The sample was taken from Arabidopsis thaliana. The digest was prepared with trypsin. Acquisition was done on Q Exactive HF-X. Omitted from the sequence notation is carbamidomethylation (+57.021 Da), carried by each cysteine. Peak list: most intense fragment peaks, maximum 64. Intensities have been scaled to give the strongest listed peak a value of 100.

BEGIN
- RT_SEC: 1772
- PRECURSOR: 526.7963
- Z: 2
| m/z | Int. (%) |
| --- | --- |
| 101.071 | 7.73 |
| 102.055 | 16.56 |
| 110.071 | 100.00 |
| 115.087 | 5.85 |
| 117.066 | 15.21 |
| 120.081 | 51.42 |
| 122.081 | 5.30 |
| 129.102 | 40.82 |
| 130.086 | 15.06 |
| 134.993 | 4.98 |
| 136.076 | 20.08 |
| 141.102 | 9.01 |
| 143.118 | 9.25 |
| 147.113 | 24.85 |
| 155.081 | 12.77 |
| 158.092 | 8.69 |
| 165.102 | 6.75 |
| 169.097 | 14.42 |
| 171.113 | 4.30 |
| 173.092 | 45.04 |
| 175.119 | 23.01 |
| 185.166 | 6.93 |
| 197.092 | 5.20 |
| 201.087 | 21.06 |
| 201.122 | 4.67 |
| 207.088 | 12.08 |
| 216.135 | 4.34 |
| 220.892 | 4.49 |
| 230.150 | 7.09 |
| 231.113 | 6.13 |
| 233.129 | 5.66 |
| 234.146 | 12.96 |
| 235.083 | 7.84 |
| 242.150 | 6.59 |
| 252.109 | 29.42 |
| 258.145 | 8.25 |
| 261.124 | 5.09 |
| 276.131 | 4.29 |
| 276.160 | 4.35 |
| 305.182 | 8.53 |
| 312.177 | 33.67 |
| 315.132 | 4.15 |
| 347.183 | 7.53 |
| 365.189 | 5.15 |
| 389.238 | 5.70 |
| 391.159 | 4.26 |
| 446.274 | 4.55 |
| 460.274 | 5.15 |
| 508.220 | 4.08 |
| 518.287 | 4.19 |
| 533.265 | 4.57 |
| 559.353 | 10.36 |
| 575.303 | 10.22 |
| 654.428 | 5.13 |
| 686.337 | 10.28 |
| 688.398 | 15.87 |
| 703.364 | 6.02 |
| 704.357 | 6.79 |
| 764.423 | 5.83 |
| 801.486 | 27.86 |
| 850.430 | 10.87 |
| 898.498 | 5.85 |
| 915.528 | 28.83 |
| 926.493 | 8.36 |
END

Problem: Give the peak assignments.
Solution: 102.055 -> Imm-E, 110.071 -> Imm-H, 158.092 -> y1-NH3, 175.119 -> y1, 235.083 -> b2-NH3, 252.109 -> b2, 347.183 -> b3-H2O, 365.189 -> b3, 446.274 -> y4, 518.287 -> precursor-NH3++, 559.353 -> y5, 688.398 -> y6, 801.486 -> y7, 898.498 -> y8-NH3, 915.528 -> y8

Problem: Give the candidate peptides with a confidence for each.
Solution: HNIEITLGR
Confidence: 99%

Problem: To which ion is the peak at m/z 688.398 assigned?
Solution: m/z 688.398 is due to y6, that is, the last 6 residues (EITLGR), charge 1+.